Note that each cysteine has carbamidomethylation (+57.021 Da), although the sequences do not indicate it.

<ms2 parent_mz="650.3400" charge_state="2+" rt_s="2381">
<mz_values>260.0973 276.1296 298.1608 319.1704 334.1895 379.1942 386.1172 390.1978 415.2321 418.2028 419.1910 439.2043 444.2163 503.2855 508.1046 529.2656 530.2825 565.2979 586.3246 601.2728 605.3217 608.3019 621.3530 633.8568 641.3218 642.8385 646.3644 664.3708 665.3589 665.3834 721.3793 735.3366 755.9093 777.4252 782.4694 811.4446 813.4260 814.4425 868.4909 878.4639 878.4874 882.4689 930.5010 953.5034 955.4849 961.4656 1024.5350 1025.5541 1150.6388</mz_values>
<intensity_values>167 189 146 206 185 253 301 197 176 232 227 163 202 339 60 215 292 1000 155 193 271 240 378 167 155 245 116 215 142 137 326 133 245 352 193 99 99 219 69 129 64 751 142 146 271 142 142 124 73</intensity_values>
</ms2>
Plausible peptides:
  GAFAAAFVPAYSK (prob. 99%)
Explained intensity: 33%; Cleavages seen: 6 of 12; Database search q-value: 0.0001; From protein: Probable lipid II flippase MurJ (mviN, A0A0H3C4E4); Taxon: Caulobacter vibrioides; Neutral mass: 1298.665 Da; Cleavage: one end was not made by the enzyme
Ion assignments: 276.1296 [b3], 379.1942 [y3-H2O], 415.2321 [int AFVP], 418.2028 [b5], 419.1910 [int PAYS], 565.2979 [y5], 646.3644 [y6-H2O], 664.3708 [y6], 811.4446 [y7], 882.4689 [y8], 953.5034 [y9], 1024.5350 [y10]

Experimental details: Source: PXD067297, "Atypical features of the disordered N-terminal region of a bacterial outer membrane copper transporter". The sample is from Caulobacter vibrioides NA1000. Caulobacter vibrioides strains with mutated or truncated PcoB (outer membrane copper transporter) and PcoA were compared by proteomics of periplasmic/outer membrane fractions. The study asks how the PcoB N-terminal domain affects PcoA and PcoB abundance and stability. Experimental condition: strain: NA1000; medium: PYE. enzyme=trypsin. Source instrument: timsTOF Pro.